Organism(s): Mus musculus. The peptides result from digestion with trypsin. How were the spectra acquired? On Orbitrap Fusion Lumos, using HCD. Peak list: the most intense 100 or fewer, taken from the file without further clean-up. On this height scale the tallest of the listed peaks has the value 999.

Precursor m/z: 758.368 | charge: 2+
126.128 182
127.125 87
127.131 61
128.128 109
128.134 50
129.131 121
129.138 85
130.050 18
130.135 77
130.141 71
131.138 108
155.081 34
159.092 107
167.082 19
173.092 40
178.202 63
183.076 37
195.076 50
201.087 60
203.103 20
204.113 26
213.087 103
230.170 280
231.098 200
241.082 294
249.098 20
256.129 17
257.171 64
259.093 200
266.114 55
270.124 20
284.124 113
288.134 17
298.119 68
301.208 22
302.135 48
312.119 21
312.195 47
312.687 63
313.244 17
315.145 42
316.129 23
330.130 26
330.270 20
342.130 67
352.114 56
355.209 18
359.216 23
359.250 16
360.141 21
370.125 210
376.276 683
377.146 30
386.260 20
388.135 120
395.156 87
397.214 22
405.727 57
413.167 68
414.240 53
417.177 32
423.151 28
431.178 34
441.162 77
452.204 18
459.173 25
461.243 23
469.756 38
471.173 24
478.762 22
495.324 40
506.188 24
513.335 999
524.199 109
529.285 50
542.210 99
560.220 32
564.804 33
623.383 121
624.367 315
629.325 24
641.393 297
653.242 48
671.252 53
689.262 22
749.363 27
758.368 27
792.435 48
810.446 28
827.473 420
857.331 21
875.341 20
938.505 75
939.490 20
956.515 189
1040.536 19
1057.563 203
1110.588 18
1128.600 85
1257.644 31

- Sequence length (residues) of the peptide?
  Peptide length = 10 residues.

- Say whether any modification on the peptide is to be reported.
  Yes. Modification list: a TMT 6/10/11-plex tag on K10.

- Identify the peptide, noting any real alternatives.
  {"EEEATEWQHK[TMT6plex]": "99%"}

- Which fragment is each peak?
  513.335 y2
376.276 y1
827.473 y4
624.367 y3-NH3
641.393 y3
241.082 b2-H2O
230.170 cleaved tag
370.125 b3-H2O
1057.563 y6
259.093 b2
231.098 a2
956.515 y5
126.128 reporter
129.131 reporter
623.383 y3-H2O
388.135 b3
284.124 int(EAT-H2O)
128.128 reporter
131.138 reporter
159.092 W immonium
542.210 b5-H2O
127.125 reporter
1128.600 y7
129.138 reporter
130.135 reporter
441.162 b4-H2O
938.505 y5-H2O
130.141 reporter
298.119 int(EW-H2O)
127.131 reporter
201.087 int(EA)
671.252 b6-H2O
128.134 reporter
529.285 y6²⁺
302.135 int(EAT)
315.145 int(WQ)
495.324 y2-H2O
173.092 int(AT)
469.756 y5-H2O²⁺
183.076 int(EA-H2O)
431.178 a4
155.081 int(AT-H2O)
564.804 y7²⁺
560.220 b5
417.177 int(TEW)
1257.644 y8
810.446 y4-NH3
749.363 prec-H2O²⁺
758.368 prec²⁺
330.130 int(EEA)
459.173 b4
629.325 y8²⁺
316.129 int(EW)
689.262 b6
478.762 y5²⁺
857.331 b7-H2O
312.119 int(EEA-H2O)
360.141 a3
939.490 y5-NH3
875.341 b7
1040.536 y6-NH3
1110.588 y7-H2O
452.204 int(WQH)
288.134 int(EW-CO)
359.250 y1-NH3

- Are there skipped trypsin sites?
  None present.